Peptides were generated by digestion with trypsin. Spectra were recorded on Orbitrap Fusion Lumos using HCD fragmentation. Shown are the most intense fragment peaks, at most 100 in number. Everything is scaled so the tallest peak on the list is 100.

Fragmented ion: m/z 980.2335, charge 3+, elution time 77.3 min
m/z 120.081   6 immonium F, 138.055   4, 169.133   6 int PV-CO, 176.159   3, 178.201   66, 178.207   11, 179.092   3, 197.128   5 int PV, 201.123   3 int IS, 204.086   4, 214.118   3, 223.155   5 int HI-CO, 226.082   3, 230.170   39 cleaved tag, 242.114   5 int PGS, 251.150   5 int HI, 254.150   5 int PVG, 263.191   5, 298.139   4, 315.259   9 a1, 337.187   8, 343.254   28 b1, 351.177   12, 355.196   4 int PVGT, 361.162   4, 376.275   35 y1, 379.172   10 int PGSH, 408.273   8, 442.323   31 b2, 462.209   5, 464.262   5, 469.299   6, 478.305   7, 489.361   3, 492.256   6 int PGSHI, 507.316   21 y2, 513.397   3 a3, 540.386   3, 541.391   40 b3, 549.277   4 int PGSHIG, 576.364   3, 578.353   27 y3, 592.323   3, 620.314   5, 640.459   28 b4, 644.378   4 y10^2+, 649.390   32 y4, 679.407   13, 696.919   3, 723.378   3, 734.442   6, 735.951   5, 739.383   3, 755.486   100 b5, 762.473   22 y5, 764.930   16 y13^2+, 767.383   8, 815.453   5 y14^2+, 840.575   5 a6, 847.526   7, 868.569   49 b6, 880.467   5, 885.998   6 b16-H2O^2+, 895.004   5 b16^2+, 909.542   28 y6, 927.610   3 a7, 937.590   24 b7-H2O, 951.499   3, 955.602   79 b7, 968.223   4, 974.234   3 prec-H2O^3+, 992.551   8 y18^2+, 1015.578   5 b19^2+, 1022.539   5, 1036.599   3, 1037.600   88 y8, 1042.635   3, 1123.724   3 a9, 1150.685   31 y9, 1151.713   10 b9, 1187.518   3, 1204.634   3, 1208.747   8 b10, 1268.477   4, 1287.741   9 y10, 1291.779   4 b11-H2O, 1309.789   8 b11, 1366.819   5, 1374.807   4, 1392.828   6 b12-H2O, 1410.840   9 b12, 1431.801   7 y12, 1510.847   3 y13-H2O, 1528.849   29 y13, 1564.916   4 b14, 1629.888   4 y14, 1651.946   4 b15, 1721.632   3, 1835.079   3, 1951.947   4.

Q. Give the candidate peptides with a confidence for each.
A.
#1 [TMT6plex]-LVVVDISPVGTTPGSHIGAFIAAMK[TMT6plex] - confident, 99%

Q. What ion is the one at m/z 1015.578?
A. At m/z 1015.578: b19^2+, corresponding to the first 19 residues (LVVVDISPVGTTPGSHIGA), charge 2+.

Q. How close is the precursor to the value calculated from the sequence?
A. Calculation gives m/z 980.2329, hence an error of +0.7 ppm.